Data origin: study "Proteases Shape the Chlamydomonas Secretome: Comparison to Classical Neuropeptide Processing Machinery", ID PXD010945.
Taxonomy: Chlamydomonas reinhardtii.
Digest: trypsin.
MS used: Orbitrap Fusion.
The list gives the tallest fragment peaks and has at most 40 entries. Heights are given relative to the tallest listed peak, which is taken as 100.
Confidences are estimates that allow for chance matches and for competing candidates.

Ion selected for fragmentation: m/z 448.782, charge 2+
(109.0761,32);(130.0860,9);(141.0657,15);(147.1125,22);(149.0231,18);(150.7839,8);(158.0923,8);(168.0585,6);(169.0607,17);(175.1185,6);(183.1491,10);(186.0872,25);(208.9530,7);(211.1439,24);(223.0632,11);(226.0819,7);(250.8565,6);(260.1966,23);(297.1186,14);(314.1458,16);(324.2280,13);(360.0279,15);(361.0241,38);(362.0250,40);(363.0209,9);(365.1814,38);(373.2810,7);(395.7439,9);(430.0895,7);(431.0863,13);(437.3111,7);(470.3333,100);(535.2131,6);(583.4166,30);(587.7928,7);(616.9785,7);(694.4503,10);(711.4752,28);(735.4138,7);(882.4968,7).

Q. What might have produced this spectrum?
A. ANQLPLIK (prob. 99%)

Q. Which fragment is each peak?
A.
* 147.1125 = y1
* 260.1966 = y2
* 373.2810 = y3
* 470.3333 = y4
* 583.4166 = y5
* 711.4752 = y6
* 186.0872 = b2
* 314.1458 = b3
* 130.0860 = y1-NH3
* 694.4503 = y6-NH3
* 169.0607 = b2-NH3
* 297.1186 = b3-NH3
* 158.0923 = a2
* 183.1491 = int LP-CO
* 211.1439 = int LP
* 324.2280 = int LPL
* 437.3111 = int LPLI

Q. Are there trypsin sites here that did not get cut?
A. No missed sites.

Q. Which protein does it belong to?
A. Clathrin heavy chain (CHLRE_02g101400v5, A0A2K3E2B8), residues 1453 to 1460.

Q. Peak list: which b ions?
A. b2 and b3.